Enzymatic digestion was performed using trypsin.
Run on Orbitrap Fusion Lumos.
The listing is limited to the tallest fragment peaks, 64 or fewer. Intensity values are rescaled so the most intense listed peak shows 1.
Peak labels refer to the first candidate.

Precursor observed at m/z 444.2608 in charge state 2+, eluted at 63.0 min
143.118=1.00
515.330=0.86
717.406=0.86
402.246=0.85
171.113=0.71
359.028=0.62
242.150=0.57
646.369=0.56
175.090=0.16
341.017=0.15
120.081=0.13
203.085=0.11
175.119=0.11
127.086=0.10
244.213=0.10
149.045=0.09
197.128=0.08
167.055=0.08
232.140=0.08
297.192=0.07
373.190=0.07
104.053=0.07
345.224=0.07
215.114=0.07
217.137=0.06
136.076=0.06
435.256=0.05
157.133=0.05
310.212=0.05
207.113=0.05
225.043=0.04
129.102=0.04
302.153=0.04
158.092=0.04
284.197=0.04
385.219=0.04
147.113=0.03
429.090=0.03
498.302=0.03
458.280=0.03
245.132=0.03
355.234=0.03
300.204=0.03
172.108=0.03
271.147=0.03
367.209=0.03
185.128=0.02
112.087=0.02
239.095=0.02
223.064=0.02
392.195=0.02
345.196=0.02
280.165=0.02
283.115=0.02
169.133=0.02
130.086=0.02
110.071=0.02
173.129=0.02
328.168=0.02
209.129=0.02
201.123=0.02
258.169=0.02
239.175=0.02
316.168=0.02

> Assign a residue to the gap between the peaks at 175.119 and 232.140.
A residue mass of 57.021, that of glycine (G), matches the observed gap of 57.021.

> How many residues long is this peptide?
Residue count: 9.

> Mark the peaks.
y1 (175.119); y2 (232.140); y3 (345.224); y4 (402.246); y5 (515.330); y5^2 (258.169); y6 (646.369); y7 (717.406); b2 (171.113); b3 (242.150); b4 (373.190); y1-17 (158.092); y2-17 (215.114); y4-17 (385.219); y5-17 (498.302); a2 (143.118); a4 (345.196); precursor-18^2 (435.256); internal-LA-28 (157.133); internal-AM-28 (175.090); internal-LA (185.128); internal-AM (203.085); internal-ML-28 (217.137); internal-ML (245.132); internal-LGI (284.197); internal-MLG (302.153); internal-LAM (316.168); Imm-M (104.053); Imm-R-17 (112.087)

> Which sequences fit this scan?
GLAMLGIGR [0.99]

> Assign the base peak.
The peak at m/z 143.118 comes from a2, that is, the first 2 residues (GL), charge 1+, minus CO.